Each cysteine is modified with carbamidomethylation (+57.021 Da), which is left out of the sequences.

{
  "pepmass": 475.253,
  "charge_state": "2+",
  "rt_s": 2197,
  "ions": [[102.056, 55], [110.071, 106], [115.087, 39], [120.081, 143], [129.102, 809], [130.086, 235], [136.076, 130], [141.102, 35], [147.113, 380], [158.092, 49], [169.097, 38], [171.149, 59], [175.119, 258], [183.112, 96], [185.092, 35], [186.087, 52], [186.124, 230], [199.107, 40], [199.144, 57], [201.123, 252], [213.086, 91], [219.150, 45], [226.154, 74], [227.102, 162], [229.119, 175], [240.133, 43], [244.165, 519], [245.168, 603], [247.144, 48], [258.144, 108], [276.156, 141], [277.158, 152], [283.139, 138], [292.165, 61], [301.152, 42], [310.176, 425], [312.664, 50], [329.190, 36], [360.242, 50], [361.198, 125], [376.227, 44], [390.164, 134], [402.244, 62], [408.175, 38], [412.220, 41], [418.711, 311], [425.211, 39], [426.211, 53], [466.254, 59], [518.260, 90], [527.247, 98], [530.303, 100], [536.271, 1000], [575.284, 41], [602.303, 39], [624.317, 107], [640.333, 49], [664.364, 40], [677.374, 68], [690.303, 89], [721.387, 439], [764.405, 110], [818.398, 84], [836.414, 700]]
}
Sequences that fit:
- IDGKPEYK [99%]
Mods: none | Intensity explained: 62% | Bonds covered: 6 of 7 | From protein: Mitochondrial 2-oxoglutarate/malate carrier protein (Slc25a11, Q9CR62) | Specificity: one end was not made by the enzyme
Assigned peaks:
- 102.056: immonium E
- 129.102: y1-H2O
- 130.086: y1-NH3
- 136.076: immonium Y
- 147.113: y1
- 186.124: internal GK
- 199.107: b4-NH3++
- 201.123: a2
- 226.154: internal KP
- 227.102: internal PE
- 229.119: b2
- 247.144: b5-H2O++
- 258.144: a3
- 292.165: y2-H2O
- 301.152: internal DGK
- 310.176: y2
- 361.198: y6++
- 390.164: internal PEY
- 412.220: internal GKPE
- 418.711: y7++
- 518.260: y4-H2O
- 536.271: y4
- 640.333: b6
- 664.364: y5
- 721.387: y6
- 818.398: y7-H2O
- 836.414: y7

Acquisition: Derived from Mus musculus. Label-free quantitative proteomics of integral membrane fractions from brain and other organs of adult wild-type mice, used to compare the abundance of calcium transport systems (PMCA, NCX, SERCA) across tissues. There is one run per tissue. Experimental condition: genotype: wild type; material: skeletal muscle; extract: integral membrane fraction (carbonate-extracted); time: adult. The digestion used trypsin.